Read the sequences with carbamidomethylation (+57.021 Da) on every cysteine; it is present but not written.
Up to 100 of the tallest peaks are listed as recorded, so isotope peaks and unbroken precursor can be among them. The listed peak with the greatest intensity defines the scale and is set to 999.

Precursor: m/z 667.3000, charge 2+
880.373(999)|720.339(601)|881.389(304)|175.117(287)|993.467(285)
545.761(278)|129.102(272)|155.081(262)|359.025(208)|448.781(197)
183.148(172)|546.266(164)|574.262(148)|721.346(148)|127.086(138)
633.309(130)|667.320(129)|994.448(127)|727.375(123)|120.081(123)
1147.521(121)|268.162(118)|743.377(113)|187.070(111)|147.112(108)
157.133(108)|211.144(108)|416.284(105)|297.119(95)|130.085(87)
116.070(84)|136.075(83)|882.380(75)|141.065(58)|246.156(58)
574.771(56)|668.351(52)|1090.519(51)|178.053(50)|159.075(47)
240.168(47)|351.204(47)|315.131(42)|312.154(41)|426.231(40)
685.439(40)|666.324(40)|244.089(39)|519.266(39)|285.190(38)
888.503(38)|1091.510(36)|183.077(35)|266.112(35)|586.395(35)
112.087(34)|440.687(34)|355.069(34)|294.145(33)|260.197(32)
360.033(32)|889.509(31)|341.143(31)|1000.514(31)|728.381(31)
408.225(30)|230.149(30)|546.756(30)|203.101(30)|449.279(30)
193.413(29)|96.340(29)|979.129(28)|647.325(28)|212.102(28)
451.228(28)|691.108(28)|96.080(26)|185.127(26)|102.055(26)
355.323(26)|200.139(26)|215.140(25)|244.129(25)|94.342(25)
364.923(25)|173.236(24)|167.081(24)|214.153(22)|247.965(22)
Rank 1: GEGPLCSNCLAR, near certain, 99%
Mods: only the fixed ones; Formula: C52H88N18O19S2; Explained intensity: 55%; Cleavages seen: 9 of 11; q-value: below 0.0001; Protein match: DNA polymerase delta catalytic subunit (POL3, P15436); Species: Saccharomyces cerevisiae; Neutral mass: 1332.585 Da; Order not shown by the fragments: G1-E2, C9-L10
Peaks accounted for: 102.055 -> Imm-E, 112.087 -> Imm-R-NH3, 127.086 -> internal-GP-CO, 155.081 -> internal-GP, 157.133 -> internal-LA-CO, 159.075 -> a2, 175.117 -> y1, 183.148 -> internal-PL-CO, 185.127 -> internal-LA, 187.070 -> b2, 211.144 -> internal-PL, 244.089 -> b3, 246.156 -> y2, 268.162 -> internal-GPL, 341.143 -> b4, 440.687 -> y7²⁺, 519.266 -> y4, 545.761 -> y9²⁺, 546.266 -> y9²⁺ 13C, 574.262 -> y10²⁺, 633.309 -> y5, 720.339 -> y6, 721.346 -> y6 13C, 880.373 -> y7, 993.467 -> y8, 1090.519 -> y9, 1147.521 -> y10

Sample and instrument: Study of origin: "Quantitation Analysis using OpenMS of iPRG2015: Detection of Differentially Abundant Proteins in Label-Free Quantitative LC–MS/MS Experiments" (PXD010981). Sample: Saccharomyces cerevisiae. The sample: strain: S288c (ATCC 204508); material: tryptic digest of whole cells with spiked-in protein digests; spike-in mixture: sample 1. Enzyme: trypsin. Instrument used: Q Exactive. Fragmentation used: HCD.